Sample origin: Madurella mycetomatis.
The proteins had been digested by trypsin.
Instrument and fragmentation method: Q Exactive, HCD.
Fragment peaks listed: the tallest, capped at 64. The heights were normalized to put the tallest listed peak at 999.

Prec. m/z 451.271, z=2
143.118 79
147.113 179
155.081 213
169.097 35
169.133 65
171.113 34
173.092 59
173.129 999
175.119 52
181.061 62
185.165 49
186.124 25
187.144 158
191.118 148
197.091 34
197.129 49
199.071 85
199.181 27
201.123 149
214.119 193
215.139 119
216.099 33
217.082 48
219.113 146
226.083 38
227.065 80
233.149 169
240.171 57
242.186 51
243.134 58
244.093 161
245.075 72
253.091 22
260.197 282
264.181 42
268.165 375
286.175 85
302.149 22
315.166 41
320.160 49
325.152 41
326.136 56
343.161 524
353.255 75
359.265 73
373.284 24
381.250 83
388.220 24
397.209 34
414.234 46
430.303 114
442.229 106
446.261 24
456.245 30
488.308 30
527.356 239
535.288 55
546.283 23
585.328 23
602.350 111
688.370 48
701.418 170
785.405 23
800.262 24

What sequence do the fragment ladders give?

The precursor sits at m/z 451.271 with charge 2+, so the neutral mass is 900.527 Da.

From the C-terminus, the y series, with water plus one proton (19.018) as its origin:
y1 147.113: +128.095 = K
y2 260.197: +113.084 = L/I
y3 359.265: +99.068 = V
y4 488.308: +129.043 = E
From the last y ion to the intact peptide (MH+): 413.23 = residues left unassigned

b fragments, read from the N-terminus, starting with one proton (1.007):
b2 215.139: +214.132 = a gap consistent with L/I + T
b3 286.175: +71.036 = A
b4 414.234: +128.059 = Q

That gives <214.132>AQEVLK; these steps do not settle the rest. Each L may be isoleucine.

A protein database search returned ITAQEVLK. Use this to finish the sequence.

IT weighs 214.132, for the gap of 214.132.
The whole peptide comes to 900.528 Da, against 900.527 measured.

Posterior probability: 0.99
Interpreted peaks:
b3-H2O 268.165
y2 260.197
y1 147.113
a2 187.144
b2 215.139
b3 286.175
y3 359.265
y2-H2O 242.186
b2-H2O 197.129
b4 414.234
b4-NH3 397.209
y4 488.308